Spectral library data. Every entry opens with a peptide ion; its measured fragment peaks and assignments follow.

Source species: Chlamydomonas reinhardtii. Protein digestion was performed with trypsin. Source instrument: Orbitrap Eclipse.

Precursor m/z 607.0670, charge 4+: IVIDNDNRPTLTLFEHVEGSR
```
x:167.093, intensity:3
x:175.119, intensity:3, label:y1
x:181.518, intensity:6
x:185.165, intensity:48, label:a2
x:195.088, intensity:8
x:201.123, intensity:4, label:internal ID-CO
x:213.160, intensity:28, label:b2
x:229.118, intensity:4, label:internal ID
x:319.173, intensity:5, label:y3
x:342.675, intensity:11, label:y6++
x:448.215, intensity:10, label:y4
x:480.731, intensity:3, label:y8++
x:537.273, intensity:3, label:y9++
x:547.284, intensity:12, label:y5
x:554.280, intensity:3
x:561.781, intensity:3
x:585.976, intensity:5, label:y15+++
x:587.797, intensity:3, label:y10++
x:600.991, intensity:3
x:662.333, intensity:9, label:y17+++
x:684.343, intensity:11, label:y6
x:695.005, intensity:3
x:700.675, intensity:24, label:y18+++
x:702.378, intensity:4
x:731.371, intensity:3
x:732.367, intensity:4
x:732.698, intensity:7
x:738.370, intensity:100, label:y19+++
x:771.393, intensity:14, label:y20+++
x:812.447, intensity:3
x:813.385, intensity:9, label:y7
x:834.414, intensity:3
x:878.461, intensity:3, label:y15++
x:960.453, intensity:10, label:y8
x:992.994, intensity:3, label:y17++
x:1050.509, intensity:6, label:y18++
x:1073.537, intensity:3, label:y9
x:1140.563, intensity:4
x:1253.647, intensity:3
x:1529.760, intensity:3
```
Confidence: almost certain